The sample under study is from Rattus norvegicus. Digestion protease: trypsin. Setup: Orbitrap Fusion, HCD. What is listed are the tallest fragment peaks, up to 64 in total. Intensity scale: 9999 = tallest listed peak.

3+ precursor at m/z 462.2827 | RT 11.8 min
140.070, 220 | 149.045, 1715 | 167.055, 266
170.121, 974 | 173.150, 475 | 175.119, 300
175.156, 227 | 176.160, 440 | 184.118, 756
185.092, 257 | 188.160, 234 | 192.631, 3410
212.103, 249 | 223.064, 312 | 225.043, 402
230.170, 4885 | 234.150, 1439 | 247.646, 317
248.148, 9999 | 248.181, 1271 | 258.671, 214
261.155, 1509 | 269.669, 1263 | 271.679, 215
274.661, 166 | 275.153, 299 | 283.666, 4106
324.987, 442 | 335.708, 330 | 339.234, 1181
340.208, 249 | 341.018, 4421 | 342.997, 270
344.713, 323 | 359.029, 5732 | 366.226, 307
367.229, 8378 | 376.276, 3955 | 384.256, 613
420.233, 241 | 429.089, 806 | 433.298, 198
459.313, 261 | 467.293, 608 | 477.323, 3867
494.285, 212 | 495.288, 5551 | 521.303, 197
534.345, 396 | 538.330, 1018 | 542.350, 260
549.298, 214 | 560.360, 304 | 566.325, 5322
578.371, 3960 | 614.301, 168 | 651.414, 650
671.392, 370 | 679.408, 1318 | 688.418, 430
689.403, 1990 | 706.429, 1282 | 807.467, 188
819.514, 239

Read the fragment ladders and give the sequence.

The neutral mass calculated from the precursor m/z 462.2827 and charge 3+ is 1383.826 Da.

y series, C-terminal residue first, counted from water plus a proton (19.018):
y1 376.276: +357.258 = K(+229.16)
y2 477.323: +101.047 = T
y3 578.371: +101.048 = T
y4 706.429: +128.058 = Q
y5 819.514: +113.085 = L/I
From the last y ion to the whole peptide (MH+): 565.32 = a gap, not read here

b ladder (N-terminus first), start = proton (1.007):
b1 367.229: +366.222 = H with the terminal +229.16
b2 495.288: +128.059 = Q
b3 566.325: +71.037 = A
b4 679.408: +113.083 = L/I
b5 807.467: +128.059 = Q
MH+ less water exceeds the last b ion by 559.36, corresponding to a gap, not read here

Matched to [TMT6plex]-HQALQTTK[TMT6plex], 1383.824 Da calc. These steps cannot tell L from I.

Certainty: very high, 99%
Fragment ions: b(1)(2+) = 184.118, cleaved tag = 230.170, b(2)(2+) = 248.148, b(3)-H2O(2+) = 274.661, b(3)-NH3(2+) = 275.153, b(3)(2+) = 283.666, a(1) = 339.234, b(4)(2+) = 340.208, y(4)-H2O(2+) = 344.713, b(1) = 367.229, y(1) = 376.276, y(2)-H2O = 459.313, a(2) = 467.293, y(2) = 477.323, b(2) = 495.288, a(3) = 538.330, b(3)-NH3 = 549.298, y(3)-H2O = 560.360, b(3) = 566.325, y(3) = 578.371, a(4) = 651.414, b(4) = 679.408, y(4)-H2O = 688.418, y(4)-NH3 = 689.403, y(4) = 706.429, b(5) = 807.467, y(5) = 819.514